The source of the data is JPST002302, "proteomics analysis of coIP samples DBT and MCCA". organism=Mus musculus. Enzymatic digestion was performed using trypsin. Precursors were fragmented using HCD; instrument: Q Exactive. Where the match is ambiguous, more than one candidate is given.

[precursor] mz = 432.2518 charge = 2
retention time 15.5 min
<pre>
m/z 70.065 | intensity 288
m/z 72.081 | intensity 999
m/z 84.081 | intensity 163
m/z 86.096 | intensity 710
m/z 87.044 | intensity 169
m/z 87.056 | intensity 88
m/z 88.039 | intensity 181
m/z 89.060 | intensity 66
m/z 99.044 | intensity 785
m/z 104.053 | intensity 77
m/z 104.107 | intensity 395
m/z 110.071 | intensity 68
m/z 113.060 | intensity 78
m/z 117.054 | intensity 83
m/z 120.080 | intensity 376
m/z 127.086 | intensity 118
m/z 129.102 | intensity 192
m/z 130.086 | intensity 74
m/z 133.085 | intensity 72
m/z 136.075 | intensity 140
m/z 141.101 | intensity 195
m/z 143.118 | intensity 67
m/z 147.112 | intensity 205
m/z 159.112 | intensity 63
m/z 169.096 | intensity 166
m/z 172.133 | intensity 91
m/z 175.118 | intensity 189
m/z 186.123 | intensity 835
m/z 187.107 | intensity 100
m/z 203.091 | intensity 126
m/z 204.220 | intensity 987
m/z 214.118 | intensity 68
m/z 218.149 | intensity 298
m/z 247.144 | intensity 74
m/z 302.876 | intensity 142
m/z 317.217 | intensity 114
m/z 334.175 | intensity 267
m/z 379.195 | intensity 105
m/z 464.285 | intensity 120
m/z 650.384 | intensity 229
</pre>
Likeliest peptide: NVSVFVAK
Estimated confidence: 98%
Elemental formula: C40H66N10O11; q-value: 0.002; Source protein: Peroxisomal membrane protein 2 (Pxmp2, P42925); Residues: 135-142; Organism: Mus musculus; Residues whose order the peaks leave open: N1-V2, S3-V4
Peak annotations: [(72.081, "imm V"), (84.081, "imm K-NH3"), (87.056, "a1"), (120.080, "imm F"), (129.102, "y1-H2O"), (130.086, "y1-NH3"), (147.112, "y1"), (186.123, "a2"), (214.118, "b2"), (218.149, "y2"), (317.217, "y3"), (334.175, "internal-SVF"), (464.285, "y4"), (650.384, "y6")]